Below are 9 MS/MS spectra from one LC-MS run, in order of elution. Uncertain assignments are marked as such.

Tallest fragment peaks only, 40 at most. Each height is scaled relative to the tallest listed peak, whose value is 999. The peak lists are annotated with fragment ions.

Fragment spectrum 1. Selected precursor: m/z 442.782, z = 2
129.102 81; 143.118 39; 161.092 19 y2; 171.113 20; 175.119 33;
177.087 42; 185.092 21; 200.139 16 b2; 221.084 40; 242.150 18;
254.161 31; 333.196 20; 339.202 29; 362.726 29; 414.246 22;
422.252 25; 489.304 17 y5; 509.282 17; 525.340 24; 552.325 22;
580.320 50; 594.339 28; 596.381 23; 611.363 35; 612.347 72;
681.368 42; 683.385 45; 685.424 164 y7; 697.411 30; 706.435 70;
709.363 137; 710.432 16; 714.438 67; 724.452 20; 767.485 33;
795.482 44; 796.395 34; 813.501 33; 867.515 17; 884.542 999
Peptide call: KAPVTKVAA (very likely)
Share of listed intensity explained: 9%
Species: Homo sapiens
Probably mixed in: AVAAVAARR/2 at m/z 442.78, with b2 171.113, y1 175.119, b3 242.150, b8 710.432, y7 714.438, y8 813.501

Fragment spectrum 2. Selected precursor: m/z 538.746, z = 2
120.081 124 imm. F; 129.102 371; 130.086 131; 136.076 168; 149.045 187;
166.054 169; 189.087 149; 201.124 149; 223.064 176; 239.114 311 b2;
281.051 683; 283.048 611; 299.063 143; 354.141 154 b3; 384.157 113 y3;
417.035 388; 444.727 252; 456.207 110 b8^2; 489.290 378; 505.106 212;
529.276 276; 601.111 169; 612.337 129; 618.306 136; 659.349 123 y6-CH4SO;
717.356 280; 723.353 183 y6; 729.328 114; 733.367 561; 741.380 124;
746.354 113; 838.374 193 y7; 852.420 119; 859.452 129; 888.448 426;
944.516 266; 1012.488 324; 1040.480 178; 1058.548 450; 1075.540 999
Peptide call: THDPNKM(ox)AF (very likely)
Share of listed intensity explained: 13%
Species: Homo sapiens

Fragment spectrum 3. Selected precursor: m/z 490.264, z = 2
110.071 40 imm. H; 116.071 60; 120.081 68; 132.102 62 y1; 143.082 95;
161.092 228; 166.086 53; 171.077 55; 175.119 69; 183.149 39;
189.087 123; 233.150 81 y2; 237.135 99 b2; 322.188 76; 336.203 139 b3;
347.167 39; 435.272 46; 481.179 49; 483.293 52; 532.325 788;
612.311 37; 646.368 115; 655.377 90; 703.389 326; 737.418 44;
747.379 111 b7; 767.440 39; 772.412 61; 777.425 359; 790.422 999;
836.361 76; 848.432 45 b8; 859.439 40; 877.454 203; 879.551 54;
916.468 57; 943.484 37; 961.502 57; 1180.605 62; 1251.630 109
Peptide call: VHVPEGQTI (very likely)
Share of listed intensity explained: 11%
Species: Homo sapiens

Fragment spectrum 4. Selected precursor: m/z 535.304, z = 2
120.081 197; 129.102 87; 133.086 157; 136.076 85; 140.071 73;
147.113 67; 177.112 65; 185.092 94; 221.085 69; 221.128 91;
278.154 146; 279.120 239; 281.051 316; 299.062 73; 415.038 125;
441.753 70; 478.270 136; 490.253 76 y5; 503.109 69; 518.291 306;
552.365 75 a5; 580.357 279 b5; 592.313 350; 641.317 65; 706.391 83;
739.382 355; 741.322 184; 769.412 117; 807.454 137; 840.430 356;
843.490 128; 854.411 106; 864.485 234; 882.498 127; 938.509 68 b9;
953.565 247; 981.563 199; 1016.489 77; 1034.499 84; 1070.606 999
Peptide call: RLPNVPSSSL (toss-up)

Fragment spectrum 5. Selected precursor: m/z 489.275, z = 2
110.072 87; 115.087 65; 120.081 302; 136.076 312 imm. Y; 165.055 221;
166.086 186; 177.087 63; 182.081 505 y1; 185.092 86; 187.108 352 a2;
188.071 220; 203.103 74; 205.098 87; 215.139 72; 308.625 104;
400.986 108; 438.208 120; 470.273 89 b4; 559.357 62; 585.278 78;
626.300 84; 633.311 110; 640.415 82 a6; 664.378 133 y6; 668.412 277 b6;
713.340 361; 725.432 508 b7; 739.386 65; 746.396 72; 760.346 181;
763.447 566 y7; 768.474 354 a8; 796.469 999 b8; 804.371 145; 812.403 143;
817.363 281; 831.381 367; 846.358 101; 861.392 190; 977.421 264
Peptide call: DVVRVVGAY (near certain)
Share of listed intensity explained: 49%
Species: Homo sapiens

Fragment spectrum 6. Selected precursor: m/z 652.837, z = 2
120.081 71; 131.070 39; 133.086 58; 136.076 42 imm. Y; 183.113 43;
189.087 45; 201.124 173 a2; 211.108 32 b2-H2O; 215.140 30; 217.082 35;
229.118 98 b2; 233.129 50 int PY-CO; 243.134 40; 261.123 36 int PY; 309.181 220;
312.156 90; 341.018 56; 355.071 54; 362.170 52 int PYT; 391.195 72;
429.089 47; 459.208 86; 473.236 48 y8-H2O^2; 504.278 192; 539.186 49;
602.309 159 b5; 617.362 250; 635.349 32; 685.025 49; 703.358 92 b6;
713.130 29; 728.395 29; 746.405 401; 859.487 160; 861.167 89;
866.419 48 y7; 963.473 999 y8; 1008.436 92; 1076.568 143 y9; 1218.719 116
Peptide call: EVIPYTPAMQR (near certain)
Share of listed intensity explained: 44%
Species: Homo sapiens

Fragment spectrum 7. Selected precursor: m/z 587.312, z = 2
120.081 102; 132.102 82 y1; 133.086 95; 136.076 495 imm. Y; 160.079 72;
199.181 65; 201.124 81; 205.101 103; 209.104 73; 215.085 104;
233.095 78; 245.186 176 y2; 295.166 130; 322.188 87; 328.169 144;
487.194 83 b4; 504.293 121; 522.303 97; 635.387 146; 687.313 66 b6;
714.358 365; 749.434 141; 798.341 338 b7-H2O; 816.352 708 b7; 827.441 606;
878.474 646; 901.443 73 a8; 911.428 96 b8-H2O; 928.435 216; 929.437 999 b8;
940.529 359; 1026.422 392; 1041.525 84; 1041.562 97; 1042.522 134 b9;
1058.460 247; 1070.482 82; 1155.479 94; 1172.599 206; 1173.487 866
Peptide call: GHYEVTELLL (near certain)
Share of listed intensity explained: 36%
Species: Homo sapiens
Probably mixed in: AHLSIINEYL/2 at m/z 586.82, with b2 209.104, y2 295.166, b3 322.188, b5 522.303, b6 635.387, b7 749.434, b8 878.474

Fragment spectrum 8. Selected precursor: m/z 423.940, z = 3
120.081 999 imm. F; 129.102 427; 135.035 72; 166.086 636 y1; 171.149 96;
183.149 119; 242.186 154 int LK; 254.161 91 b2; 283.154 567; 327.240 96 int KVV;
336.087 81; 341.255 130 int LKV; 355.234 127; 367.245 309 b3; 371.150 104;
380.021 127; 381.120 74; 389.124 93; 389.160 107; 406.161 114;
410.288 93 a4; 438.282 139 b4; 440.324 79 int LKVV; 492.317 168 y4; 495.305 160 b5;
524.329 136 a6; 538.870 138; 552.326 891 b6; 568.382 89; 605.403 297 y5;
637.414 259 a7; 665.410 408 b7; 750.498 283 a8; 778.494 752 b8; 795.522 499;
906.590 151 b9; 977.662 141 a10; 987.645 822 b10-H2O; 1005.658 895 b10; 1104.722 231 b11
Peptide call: RPLAGGLLKVVF (near certain)
Share of listed intensity explained: 75%
Species: Homo sapiens

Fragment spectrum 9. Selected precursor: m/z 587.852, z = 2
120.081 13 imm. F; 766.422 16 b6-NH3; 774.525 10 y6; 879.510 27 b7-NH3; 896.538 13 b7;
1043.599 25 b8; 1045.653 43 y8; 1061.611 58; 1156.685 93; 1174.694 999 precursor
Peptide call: ERDRLILFL (very likely)
Share of listed intensity explained: 88%
Species: Homo sapiens

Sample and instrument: Organism: Homo sapiens. Enzyme field: none; sample not digested. Note that the instrument was Orbitrap Ascend.